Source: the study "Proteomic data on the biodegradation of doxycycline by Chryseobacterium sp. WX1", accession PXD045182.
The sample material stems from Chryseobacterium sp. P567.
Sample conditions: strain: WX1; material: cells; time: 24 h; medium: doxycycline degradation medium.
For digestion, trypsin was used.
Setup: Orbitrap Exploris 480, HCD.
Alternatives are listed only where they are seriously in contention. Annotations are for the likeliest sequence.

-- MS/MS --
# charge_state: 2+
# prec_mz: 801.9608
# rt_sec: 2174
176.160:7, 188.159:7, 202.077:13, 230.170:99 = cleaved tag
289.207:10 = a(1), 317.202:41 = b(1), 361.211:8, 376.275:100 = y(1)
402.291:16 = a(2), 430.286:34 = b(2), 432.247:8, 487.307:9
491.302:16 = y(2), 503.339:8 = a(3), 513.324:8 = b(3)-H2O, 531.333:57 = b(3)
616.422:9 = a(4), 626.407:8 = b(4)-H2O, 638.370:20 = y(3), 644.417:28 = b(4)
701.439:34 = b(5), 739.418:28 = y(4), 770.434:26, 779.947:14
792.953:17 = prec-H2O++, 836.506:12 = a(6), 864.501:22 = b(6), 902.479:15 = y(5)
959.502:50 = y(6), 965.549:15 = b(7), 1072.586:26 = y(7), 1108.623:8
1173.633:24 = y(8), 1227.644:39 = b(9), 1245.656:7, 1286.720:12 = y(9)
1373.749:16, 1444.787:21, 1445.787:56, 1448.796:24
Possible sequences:
1. [+229.1629]-SLTLGYTFDK[+229.1629] 0.99
Mods: a TMT 6/10/11-plex tag on the N-terminus and a TMT 6/10/11-plex tag on K10
Calculated mass: 1601.9071 Da
Precursor mass error: -0.0 ppm
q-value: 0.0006
Measured neutral mass: 1601.907 Da